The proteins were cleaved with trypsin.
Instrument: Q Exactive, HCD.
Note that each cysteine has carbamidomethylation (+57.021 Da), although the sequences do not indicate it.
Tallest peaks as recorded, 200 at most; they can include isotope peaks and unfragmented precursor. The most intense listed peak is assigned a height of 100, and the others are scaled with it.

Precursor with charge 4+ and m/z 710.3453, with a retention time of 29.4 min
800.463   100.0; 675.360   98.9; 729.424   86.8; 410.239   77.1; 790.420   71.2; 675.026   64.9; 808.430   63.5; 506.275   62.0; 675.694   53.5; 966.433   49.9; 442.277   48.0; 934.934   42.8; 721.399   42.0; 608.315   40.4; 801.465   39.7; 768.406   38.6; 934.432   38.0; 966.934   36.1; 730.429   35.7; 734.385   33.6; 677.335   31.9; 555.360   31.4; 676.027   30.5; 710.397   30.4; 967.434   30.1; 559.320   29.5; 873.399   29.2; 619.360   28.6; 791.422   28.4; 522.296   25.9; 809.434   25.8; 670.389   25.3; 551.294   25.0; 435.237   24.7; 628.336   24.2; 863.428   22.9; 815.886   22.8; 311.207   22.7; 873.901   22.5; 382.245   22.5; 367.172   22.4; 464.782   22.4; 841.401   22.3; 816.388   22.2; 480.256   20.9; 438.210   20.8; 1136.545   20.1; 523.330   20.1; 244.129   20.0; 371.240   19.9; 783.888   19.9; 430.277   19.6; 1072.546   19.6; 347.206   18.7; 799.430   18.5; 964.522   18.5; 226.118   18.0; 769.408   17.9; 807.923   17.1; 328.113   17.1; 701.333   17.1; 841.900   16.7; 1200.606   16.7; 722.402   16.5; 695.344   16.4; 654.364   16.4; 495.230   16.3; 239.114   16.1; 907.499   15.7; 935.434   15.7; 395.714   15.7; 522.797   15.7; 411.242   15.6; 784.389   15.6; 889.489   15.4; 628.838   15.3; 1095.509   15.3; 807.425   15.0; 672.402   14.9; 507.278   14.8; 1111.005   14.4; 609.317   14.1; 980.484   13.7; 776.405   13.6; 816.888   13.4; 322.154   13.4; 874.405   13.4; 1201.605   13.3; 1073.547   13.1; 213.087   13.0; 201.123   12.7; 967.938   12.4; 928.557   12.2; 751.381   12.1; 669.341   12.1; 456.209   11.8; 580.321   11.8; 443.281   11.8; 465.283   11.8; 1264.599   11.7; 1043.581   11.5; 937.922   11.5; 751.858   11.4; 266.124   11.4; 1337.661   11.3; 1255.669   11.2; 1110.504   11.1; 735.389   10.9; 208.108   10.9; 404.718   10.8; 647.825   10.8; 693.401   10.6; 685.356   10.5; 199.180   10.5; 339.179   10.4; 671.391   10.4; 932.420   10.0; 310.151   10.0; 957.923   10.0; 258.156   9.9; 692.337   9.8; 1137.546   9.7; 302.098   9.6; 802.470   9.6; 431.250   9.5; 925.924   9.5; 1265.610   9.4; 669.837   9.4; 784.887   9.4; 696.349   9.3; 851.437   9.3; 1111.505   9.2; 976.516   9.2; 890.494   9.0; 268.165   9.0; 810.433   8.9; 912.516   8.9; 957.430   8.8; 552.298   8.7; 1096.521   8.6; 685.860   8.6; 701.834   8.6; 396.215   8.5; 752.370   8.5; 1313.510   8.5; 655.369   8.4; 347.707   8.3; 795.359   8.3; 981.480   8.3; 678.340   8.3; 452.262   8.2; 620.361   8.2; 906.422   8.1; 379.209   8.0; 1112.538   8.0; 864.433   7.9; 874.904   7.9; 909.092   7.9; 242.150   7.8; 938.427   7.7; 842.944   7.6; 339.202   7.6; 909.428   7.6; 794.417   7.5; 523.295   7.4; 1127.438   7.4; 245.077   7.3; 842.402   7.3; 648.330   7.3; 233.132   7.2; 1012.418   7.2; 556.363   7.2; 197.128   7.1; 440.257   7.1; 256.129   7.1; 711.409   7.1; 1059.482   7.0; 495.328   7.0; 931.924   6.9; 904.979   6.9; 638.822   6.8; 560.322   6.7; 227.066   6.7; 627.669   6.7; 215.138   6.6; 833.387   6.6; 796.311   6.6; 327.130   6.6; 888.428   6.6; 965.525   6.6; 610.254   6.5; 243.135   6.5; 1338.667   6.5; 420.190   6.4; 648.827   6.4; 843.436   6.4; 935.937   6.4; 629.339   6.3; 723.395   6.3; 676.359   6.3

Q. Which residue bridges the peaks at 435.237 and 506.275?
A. Gap: 71.038 | Match: alanine (A) | Residue mass: 71.037

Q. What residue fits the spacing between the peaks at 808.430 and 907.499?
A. Gap of 99.069 observed, consistent with residue mass 99.068 for valine (V).

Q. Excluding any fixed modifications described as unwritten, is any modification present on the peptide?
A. Yes, this peptide carries oxidation on M26.

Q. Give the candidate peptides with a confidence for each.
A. IGATHAGISVGEDGATHQCLEDIALM[Oxidation]R
Certainty: firm
Close rivals: n/a

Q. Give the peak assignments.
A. y2 (322.154), y3 (435.237), y4 (506.275), y5 (619.360), y6 (734.385), y7 (863.428), y8 (976.516), y9 (1136.545), y10 (1264.599), y11^2+ (701.333), y12^2+ (751.858), y14^2+ (815.886), y15^2+ (873.399), y16^2+ (937.922), y17^2+ (966.433), y19^2+ (1059.482), y26^3+ (909.092), b3 (242.150), b5 (480.256), b6 (551.294), b7 (608.315), b8 (721.399), b9 (808.430), b9^2+ (404.718), b10 (907.499), b11 (964.522), b19^2+ (931.924), b22^2+ (1110.504), y2-64 (258.156), y3-64 (371.240), y4-64 (442.277), y5-64 (555.360), y6-64 (670.389), y7-64 (799.430), y8-64 (912.516), y9-64 (1072.546), y10-64 (1200.606), y11-64 (1337.661), y14-64^2+ (783.888), y15-64^2+ (841.401), y17-64^2+ (934.432), y17-18^2+ (957.430), b9-18 (790.420), b9-18^2+ (395.714), b10-18 (889.489), a5 (452.262), a6 (523.295), a7 (580.321), a8 (693.401), int SVG-18 (226.118), int SVG (244.129), int HAG (266.124), int GED (302.098), int ATH (310.151), int THQ (367.172), int HAGI (379.209), int ATHQ (438.210), b9-18^2+ M+1 (396.215), y4-64 M+1 (443.281), y4 M+1 (507.278), b6 M+1 (552.298), y5-64 M+1 (556.363), b7 M+1 (609.317), y5 M+1 (620.361), y6-64 M+1 (671.391), y11^2+ M+1 (701.834), b8 M+1 (722.402), y6 M+1 (735.389), y14-64^2+ M+1 (784.389), y14-64^2+ M+2 (784.887), b9-18 M+1 (791.422), b9 M+1 (809.434), b9 M+2 (810.433), y14^2+ M+1 (816.388), y14^2+ M+2 (816.888), y15-64^2+ M+1 (841.900), y15-64^2+ M+2 (842.402), y7 M+1 (864.433), y15^2+ M+1 (873.901), y15^2+ M+2 (874.405), y15^2+ M+3 (874.904), b10-18 M+1 (890.494), y26^3+ M+1 (909.428), b19^2+ M+1 (932.420), y17-64^2+ M+1 (934.934), y17-64^2+ M+2 (935.434), y17-64^2+ M+3 (935.937), y16^2+ M+1 (938.427), y17-18^2+ M+1 (957.923), b11 M+1 (965.525), y17^2+ M+1 (966.934), y17^2+ M+2 (967.434), y17^2+ M+3 (967.938), y9-64 M+1 (1073.547), b22^2+ M+1 (1111.005), b22^2+ M+2 (1111.505), y9 M+1 (1137.546), y10-64 M+1 (1201.605), y10 M+1 (1265.610), y11-64 M+1 (1338.667)

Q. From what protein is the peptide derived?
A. 1-deoxy-D-xylulose-5-phosphate synthase (dxs_1, C7GFA2), residues 105 to 131.

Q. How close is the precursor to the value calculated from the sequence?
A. The m/z calculates to 710.3432, so the error is +3.0 ppm.

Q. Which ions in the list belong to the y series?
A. y2, y3, y4, y5, y6, y7, y8, y9, y10, y11, y12, y14, y15, y16, y17, y19 and y26.